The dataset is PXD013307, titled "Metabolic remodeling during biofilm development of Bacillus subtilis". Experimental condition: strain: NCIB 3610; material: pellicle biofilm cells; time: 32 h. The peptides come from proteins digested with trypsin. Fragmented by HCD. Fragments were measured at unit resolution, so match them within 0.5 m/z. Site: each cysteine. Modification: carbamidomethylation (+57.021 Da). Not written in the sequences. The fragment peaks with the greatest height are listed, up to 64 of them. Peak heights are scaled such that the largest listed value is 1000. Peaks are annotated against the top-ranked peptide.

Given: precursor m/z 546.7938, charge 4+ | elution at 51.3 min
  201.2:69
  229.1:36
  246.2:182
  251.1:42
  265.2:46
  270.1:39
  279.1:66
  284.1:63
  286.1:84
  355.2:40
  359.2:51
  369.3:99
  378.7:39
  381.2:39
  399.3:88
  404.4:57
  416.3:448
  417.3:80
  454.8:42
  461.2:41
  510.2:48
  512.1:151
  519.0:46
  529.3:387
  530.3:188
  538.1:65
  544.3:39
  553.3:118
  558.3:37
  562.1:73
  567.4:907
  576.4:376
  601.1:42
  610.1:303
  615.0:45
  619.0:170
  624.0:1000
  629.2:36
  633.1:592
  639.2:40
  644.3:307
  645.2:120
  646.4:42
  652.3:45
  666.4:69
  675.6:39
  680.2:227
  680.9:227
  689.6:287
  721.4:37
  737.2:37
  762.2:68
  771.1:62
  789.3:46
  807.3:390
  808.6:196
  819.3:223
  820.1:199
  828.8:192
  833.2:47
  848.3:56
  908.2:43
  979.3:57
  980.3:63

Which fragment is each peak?
y_2-NH3+ (229.1) | y_2+ (246.2) | y_3+ (359.2) | y_4-NH3+ (399.3) | y_4+ (416.3) | y_4+ isotope (417.3) | b_8++ (512.1) | y_5+ (529.3) | b_9-H2O++ (567.4) | b_9++ (576.4) | b_10-H2O++ (624.0) | b_10++ (633.1) | b_5-H2O+ (639.2) | y_6+ (644.3) | y_6+ isotope (645.2) | b_11++ (689.6) | y_7+ (807.3) | b_13-H2O++ (819.3) | b_13++ or y_14++ (828.8)

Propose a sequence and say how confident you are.
ETCHELRPQLLYDLGLVK [secure, 99%]

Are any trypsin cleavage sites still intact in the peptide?
No.

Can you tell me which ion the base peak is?
The annotation at m/z 624.0 is b_10-H2O++, which stands for the first 10 residues (ETCHELRPQL), charge 2+ after loss of water.

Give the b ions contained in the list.
b8, b9, b10 and b11.